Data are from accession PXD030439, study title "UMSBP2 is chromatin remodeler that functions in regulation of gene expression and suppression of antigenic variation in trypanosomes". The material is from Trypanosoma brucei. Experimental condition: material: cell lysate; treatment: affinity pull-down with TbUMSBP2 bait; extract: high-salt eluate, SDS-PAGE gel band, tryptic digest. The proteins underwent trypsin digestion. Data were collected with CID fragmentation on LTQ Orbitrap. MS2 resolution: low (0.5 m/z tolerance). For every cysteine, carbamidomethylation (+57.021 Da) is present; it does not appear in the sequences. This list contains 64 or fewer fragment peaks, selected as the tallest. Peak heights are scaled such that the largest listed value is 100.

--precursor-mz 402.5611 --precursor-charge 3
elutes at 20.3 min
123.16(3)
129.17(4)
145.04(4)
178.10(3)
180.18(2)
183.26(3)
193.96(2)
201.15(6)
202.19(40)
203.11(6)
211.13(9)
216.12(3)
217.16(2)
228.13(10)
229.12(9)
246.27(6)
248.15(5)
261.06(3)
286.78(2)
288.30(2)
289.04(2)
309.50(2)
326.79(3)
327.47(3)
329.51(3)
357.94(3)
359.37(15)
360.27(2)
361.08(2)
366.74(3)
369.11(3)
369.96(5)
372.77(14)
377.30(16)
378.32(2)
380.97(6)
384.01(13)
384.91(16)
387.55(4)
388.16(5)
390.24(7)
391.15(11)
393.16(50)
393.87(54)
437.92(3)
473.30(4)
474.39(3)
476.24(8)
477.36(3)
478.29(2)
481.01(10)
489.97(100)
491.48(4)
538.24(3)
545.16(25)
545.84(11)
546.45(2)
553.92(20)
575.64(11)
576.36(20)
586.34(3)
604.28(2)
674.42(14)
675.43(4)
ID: VQYKGDGVLAR
Assignment confidence: 95%
Calculated mass: 1204.6564 Da | Intensity explained: 33% | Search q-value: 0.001 | Protein: 2-oxoisovalerate dehydrogenase subunit alpha (Tb10.70.7550, Q38CH4) | Position in protein: 254-264 | Order not shown by the fragments: K4-G5, D6-V8, A10-R11
Explained peaks:
* 246.27 = y2
* 359.37 = y3
* 489.97 = y9²⁺
* 553.92 = y10²⁺
* 228.13 = b2
* 391.15 = b3
* 576.36 = b5
* 211.13 = b2-NH3
* 481.01 = b9²⁺ or y9-H2O²⁺
* 360.27 = y3 isotope